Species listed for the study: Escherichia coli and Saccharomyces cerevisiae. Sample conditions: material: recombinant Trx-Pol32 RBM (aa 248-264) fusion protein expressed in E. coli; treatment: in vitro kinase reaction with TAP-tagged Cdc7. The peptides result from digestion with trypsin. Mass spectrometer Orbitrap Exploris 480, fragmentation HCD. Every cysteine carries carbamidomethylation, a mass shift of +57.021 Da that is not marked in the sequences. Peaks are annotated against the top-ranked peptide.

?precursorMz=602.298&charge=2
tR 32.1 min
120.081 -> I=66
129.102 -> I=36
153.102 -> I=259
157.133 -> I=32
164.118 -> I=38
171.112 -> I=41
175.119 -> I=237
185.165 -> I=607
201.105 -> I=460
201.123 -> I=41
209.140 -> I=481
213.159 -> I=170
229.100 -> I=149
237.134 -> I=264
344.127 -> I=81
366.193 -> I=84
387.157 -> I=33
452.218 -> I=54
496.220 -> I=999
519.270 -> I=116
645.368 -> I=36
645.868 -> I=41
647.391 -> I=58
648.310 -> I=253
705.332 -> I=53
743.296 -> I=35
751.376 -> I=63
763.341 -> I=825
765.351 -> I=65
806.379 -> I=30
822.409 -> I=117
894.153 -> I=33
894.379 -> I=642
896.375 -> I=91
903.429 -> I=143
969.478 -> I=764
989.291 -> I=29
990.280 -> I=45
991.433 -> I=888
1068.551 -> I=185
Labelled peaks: 175.119 y1 | 185.165 a2 | 201.105 PM-CO internal | 213.159 b2 | 229.100 PM internal | 344.127 PMD internal | 496.220 y8 2+ | 519.270 y4 | 648.310 y5 | 763.341 y6 | 894.379 y7 | 991.433 y8
First choice: VLPMDECLAR, probability 0.99
Modified residues: only the fixed ones
Chemical formula: C50H86N14O16S2
Theoretical neutral mass: 1202.5788 Da
From protein: Histidine biosynthesis bifunctional protein HisB (hisB, Q9S5G5)
Protein's organism: Escherichia coli
Observed mass: 1202.581 Da
Cleavage: one end was not made by the enzyme